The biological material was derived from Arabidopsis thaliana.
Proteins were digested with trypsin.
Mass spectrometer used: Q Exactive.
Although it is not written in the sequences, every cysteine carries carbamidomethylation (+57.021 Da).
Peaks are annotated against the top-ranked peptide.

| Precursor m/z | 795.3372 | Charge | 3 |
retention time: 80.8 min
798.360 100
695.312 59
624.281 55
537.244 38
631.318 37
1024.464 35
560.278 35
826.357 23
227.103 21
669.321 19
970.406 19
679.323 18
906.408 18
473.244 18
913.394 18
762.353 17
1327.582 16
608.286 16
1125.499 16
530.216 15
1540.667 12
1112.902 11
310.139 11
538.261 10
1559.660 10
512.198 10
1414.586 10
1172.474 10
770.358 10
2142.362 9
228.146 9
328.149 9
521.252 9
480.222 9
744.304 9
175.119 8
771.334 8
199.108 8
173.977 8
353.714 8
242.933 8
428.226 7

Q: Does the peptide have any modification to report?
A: Yes, it has oxidation on M20.

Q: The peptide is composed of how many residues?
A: The peptide has 22 residues.

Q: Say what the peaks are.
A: y1 at 175.12; y4 at 480.22; y5 at 537.24; y6 at 624.28; y7 at 695.31; y8 at 826.36; y9 at 913.39; y10 at 970.41; y12 at 1172.47; b2 at 228.15; b5 at 669.32; b6 at 798.36; b8 at 1024.46; b9 at 1125.50; b11 at 1327.58; b12 at 1414.59; y6-CH4SO at 560.28; y7-CH4SO at 631.32; y8-CH4SO at 762.35; y10-CH4SO at 906.41; b4-NH3 at 521.25; b14-H2O at 1540.67; internal-EP-CO at 199.11; internal-EP at 227.10; internal-PET-H2O at 310.14; internal-PET at 328.15

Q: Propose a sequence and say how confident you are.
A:
1. ARFYMEPETSDSGSMASGSM(ox)AR (secure)

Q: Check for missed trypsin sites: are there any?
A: Yes: after R2 (1 in all).

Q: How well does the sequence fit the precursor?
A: Against the calculated m/z of 795.3366, the error is +0.8 ppm.